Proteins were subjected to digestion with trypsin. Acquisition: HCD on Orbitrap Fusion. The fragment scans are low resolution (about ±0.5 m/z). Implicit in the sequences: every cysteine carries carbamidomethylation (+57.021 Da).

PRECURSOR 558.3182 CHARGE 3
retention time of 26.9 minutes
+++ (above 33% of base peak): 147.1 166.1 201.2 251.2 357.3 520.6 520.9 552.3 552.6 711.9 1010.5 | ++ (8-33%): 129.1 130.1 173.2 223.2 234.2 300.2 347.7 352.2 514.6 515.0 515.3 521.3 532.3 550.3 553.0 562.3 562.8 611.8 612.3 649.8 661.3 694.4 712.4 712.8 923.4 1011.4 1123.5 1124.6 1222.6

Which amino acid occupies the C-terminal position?
Lysine (K).

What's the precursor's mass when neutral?
Neutral mass = 3 × (m/z − 1.00728) = 1671.933 Da.

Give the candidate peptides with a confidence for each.
IHTVVISTQHAEPLK, probability 0.99

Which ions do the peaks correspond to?
y(1) at 147.1; y(3) at 357.3; y(6) at 694.4; y(6)^2 at 347.7; y(8) at 923.4; y(9) at 1010.5; y(10) at 1123.5; y(10)^2 at 562.3; y(11) at 1222.6; y(11)^2 at 611.8; y(12)^2 at 661.3; y(13)^2 at 711.9; y(14)^3 at 520.6; b(2) at 251.2; b(3) at 352.2; y(1)-H2O at 129.1; b(5)-H2O at 532.3; b(12)-H2O^2 at 649.8; a(2) at 223.2; parent-H2O^3 at 552.3; y(9) 13C at 1011.4; y(10) 13C at 1124.6

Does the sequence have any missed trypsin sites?
No missed sites.